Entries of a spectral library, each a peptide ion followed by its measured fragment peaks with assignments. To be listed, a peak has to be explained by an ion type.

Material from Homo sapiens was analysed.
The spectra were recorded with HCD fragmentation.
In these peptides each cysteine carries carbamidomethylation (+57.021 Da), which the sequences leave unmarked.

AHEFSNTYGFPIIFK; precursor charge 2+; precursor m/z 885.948
110.072 142 Imm-H
120.081 230 Imm-F
129.103 184 y1-18
130.086 165 y1-17
136.076 60 Imm-Y
147.113 252 y1
181.109 136 a2
183.149 162 internal PI-28
209.103 999 b2
211.144 175 internal PI
267.110 51 internal HE
294.182 375 y2
338.146 701 b3
407.266 165 y3
485.214 165 b4
617.404 439 y5
877.438 187 parent-17^2
984.558 70 y8
1007.424 64 b9
1154.490 216 b10
1364.625 52 b12
1562.790 234 y13
Confidence in the match: very strong, 99%

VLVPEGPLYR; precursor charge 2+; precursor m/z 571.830
136.075 69 Imm-Y
175.118 105 y1
185.164 313 a2
199.107 64 internal PE-28
213.159 605 b2
227.102 67 internal PE
284.123 28 internal PEG
312.227 41 b3
416.220 434 y7^2
465.754 41 y8^2
548.314 32 y4
605.338 335 y5
734.381 139 y6
831.432 999 y7
930.500 126 y8
Confidence in the match: very strong, 99%